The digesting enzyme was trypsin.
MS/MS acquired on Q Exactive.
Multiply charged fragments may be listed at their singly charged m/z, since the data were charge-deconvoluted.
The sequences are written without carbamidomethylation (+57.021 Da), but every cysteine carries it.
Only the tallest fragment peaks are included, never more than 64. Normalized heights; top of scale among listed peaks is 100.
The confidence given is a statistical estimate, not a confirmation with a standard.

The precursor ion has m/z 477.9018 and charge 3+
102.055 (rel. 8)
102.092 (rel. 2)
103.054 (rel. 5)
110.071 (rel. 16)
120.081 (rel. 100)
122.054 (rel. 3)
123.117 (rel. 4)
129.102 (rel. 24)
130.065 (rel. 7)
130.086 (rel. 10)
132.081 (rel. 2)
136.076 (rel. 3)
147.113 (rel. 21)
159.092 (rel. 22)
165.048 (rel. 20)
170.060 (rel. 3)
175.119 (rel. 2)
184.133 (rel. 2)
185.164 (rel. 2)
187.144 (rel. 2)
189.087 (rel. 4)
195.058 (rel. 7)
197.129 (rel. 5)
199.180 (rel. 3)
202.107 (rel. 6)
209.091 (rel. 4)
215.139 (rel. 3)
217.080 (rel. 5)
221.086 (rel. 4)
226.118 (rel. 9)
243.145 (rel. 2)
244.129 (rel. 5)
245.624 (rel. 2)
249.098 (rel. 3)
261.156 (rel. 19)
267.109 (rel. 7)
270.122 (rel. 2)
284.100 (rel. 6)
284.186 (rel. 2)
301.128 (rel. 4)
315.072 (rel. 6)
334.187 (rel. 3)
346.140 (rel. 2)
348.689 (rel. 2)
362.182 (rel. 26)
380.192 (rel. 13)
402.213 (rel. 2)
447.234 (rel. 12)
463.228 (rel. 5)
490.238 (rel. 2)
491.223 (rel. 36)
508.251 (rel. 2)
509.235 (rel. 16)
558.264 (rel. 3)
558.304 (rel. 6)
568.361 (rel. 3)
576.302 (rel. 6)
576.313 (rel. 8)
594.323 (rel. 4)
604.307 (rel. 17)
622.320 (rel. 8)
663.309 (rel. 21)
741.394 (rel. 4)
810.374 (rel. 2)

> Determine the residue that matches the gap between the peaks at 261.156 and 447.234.
The gap equals 186.078 and corresponds to tryptophan (W), which has a residue mass of 186.079.

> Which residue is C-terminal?
Lysine, symbol K.

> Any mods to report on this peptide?
None to report.

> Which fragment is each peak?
{"a1": 102.055, "H immonium": 110.071, "F immonium": 120.081, "y1-H2O": 129.102, "y1-NH3": 130.086, "y1": 147.113, "W immonium": 159.092, "SE-CO internal": 189.087, "a2": 215.139, "SE internal": 217.080, "y2-H2O": 243.145, "y2-NH3": 244.129, "HE-H2O internal": 249.098, "y2": 261.156, "HE internal": 267.109, "WN internal": 301.128, "b3-H2O": 362.182, "b3": 380.192, "y3": 447.234, "b4-H2O": 491.223, "b4": 509.235, "y4-H2O": 558.264, "a5": 594.323, "b5-H2O": 604.307, "b5": 622.320, "y5": 663.309, "y6": 810.374}

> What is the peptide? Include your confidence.
* ELHEIFSEWNK (high, 95%)

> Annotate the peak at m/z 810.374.
That's y6 at m/z 810.374, in other words the last 6 residues (FSEWNK), charge 1+.